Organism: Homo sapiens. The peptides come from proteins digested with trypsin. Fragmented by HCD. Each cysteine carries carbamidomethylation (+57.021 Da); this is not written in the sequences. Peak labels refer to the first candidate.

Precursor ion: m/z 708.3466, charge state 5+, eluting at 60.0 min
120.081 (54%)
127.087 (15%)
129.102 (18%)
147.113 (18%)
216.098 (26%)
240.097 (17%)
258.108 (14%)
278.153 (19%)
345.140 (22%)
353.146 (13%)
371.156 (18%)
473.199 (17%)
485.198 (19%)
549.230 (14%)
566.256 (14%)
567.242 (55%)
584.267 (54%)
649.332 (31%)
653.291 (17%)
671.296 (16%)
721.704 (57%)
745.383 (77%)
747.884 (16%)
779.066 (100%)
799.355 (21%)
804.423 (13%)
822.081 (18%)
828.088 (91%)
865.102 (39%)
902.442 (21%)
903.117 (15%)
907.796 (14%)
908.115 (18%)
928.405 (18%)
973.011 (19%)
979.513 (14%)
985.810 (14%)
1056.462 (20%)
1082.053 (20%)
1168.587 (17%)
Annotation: 147.113 y1 +K, 278.153 y2 +M, 747.884 y13++, 804.423 y14++ +L, 973.011 y17++ +SHL, 1082.053 y19++ +SM, 721.704 y19+++, 745.383 y20+++ +A, 779.066 y21+++ +T, 828.088 y22+++ +F, 371.156 b4, 485.198 b5 +N, 584.267 b6 +V, 671.296 b7 +S, 799.355 b8 +Q, 928.405 b9 +E, 1056.462 b10 +Q, 129.102 y1-H2O, 353.146 b4-H2O, 566.256 b6-H2O, 567.242 b6-NH3, 653.291 b7-H2O, 127.087 a2, 216.098 internal SQ, 240.097 internal QE-H2O, 258.108 internal QE, 345.140 internal SQE, 473.199 internal SQEQ, 120.081 imm. F
Proposed sequence: GPSENVSQEQFTASMSHLLKGNSEEKSLMIMK
Match confidence: 95%
Close rivals: none in contention
Theoretical neutral mass: 3536.6949 Da
Error: +0.5 ppm
Explained intensity: 80%
Bonds covered: 15 of 31
Protein match: MTOR-associated protein MEAK7 (MEAK7, Q6P9B6)
Neutral mass: 3536.697 Da